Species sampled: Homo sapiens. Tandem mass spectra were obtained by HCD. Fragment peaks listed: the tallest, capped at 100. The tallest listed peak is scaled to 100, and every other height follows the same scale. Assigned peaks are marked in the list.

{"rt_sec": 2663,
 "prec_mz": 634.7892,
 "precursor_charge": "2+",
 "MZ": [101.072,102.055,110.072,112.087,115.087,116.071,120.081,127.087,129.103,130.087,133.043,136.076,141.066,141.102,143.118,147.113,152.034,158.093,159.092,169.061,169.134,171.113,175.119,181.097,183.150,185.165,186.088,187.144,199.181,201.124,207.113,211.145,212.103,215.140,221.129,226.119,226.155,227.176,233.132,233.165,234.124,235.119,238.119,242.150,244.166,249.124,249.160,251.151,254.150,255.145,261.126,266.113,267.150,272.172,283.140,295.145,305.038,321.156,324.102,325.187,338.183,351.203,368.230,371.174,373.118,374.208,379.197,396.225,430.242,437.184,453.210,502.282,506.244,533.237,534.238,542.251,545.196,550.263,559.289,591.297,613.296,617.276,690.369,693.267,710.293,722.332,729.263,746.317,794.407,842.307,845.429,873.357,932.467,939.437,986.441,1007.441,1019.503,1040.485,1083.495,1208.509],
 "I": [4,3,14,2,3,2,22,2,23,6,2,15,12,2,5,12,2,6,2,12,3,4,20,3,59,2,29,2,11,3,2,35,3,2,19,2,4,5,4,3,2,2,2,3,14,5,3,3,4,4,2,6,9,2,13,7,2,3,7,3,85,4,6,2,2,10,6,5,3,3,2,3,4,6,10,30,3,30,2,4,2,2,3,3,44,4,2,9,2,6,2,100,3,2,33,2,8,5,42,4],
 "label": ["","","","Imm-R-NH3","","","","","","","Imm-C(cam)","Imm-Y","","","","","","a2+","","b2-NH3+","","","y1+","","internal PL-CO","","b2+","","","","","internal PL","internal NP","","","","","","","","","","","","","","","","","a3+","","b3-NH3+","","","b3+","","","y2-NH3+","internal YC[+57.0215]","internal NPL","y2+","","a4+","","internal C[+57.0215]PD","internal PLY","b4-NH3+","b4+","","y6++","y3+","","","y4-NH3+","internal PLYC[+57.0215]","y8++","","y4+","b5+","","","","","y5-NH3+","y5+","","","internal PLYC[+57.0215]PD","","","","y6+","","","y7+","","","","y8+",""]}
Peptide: ANPLYC[+57.0215]PDYR
Estimated probability: 0.99
Modified residues: carbamidomethylation on C6; Theoretical neutral mass: 1267.5656 Da; Bond coverage: 8 of 9; From protein: Cytochrome b-c1 complex subunit 2, mitochondrial (UQCRC2, P22695); Protein positions: 187-196; Residues whose order the peaks leave open: A1-N2